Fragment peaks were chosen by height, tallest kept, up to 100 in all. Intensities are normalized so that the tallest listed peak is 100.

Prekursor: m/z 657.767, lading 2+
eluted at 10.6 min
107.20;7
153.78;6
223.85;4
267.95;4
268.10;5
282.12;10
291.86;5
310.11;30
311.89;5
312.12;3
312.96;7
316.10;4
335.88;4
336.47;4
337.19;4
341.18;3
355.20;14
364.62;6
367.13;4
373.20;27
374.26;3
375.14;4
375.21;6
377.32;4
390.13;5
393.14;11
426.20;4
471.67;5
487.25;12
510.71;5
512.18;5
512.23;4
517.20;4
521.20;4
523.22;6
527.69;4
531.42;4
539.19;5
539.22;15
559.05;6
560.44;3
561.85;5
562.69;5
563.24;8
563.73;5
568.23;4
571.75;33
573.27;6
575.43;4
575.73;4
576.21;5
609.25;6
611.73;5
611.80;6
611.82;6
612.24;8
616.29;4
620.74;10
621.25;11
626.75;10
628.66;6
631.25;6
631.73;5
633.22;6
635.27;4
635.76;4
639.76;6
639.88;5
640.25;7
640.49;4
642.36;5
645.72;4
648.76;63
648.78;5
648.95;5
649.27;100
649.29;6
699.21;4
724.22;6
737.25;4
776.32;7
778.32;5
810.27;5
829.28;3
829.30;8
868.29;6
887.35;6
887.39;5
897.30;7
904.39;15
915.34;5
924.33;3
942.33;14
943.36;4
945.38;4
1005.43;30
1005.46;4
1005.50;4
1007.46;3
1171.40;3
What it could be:
- [+57.0215]-DHTQC[+57.0215]ENPEK [moderate, 80%]
- something unlisted [very weak, 20%]
Observed mass: 1313.519 Da
Interpreted peaks:
373.20,y3
487.25,y4
616.29,y5
776.32,y6
904.39,y7
1005.43,y8
571.75,y9++
310.11,b2
539.22,b4
942.33,b7
471.67,b7++
355.20,y3-H2O
887.35,y7-NH3
393.14,b3-H2O
924.33,b7-H2O
576.21,b9-NH3++
282.12,a2
648.76,parent-H2O++
649.27,parent-NH3++

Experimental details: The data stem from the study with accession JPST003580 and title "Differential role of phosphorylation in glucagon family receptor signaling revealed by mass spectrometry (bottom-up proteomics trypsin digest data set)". The sample material stems from Homo sapiens. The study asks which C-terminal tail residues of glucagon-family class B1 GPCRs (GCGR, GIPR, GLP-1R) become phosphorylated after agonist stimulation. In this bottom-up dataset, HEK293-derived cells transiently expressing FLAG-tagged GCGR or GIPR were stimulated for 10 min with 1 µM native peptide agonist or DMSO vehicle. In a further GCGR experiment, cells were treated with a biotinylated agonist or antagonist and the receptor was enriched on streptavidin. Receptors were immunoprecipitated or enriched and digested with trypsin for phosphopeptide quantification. Recorded for this sample: strain: FreeStyle 293-F; material: cells; treatment: vehicle (DMSO); time: 10 min. The sample was digested using trypsin.